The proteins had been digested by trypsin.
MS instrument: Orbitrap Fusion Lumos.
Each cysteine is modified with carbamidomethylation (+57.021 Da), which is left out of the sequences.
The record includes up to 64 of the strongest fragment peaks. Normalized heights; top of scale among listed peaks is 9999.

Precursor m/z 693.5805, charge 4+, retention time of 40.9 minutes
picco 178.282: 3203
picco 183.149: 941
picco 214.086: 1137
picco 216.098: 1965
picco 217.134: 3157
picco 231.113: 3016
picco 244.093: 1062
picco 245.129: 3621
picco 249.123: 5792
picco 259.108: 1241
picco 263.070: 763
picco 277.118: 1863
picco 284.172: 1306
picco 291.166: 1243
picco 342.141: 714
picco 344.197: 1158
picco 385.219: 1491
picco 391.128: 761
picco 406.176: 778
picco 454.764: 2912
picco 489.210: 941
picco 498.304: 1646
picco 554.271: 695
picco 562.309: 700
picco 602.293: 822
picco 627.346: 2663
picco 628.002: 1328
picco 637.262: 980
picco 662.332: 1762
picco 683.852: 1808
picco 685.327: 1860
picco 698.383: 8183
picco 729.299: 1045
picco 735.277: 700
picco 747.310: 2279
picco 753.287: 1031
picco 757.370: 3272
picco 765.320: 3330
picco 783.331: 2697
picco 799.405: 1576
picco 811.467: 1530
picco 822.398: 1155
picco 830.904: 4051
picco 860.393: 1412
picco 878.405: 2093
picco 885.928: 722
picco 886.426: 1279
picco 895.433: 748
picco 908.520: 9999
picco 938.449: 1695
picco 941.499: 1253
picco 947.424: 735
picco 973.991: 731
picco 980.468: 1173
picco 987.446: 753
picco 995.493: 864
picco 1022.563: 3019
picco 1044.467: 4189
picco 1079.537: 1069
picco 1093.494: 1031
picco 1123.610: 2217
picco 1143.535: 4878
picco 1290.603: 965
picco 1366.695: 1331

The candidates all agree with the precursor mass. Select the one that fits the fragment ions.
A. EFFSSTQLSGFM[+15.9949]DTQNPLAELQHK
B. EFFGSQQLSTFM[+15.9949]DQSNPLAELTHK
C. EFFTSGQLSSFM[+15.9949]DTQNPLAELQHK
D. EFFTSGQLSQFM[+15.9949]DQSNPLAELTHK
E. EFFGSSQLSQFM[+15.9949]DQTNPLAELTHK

The answer is E, EFFGSSQLSQFM[+15.9949]DQTNPLAELTHK. The counts of b and y ions that match are 2 for A, 10 for B, 2 for C, 10 for D and 19 for E.

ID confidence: 0.99
Fragment ions:
284.172 → y2
385.219 → y3
498.304 → y4
627.346 → y5
698.383 → y6
811.467 → y7
908.520 → y8
454.764 → y8++
1022.563 → y9
1123.610 → y10
562.309 → y10++
1366.695 → y12
683.852 → y12++
757.370 → y13++
830.904 → y14++
554.271 → y14+++
938.449 → y16++
277.118 → b2
783.331 → b7
822.398 → y14-NH3++
885.928 → y15-H2O++
886.426 → y15-NH3++
259.108 → b2-H2O
406.176 → b3-H2O
637.262 → b6-H2O
765.320 → b7-H2O
878.405 → b8-H2O
1093.494 → b10-H2O
249.123 → a2
216.098 → internal SQ
244.093 → internal DQ
263.070 → internal M[+15.9949]D
391.128 → internal M[+15.9949]DQ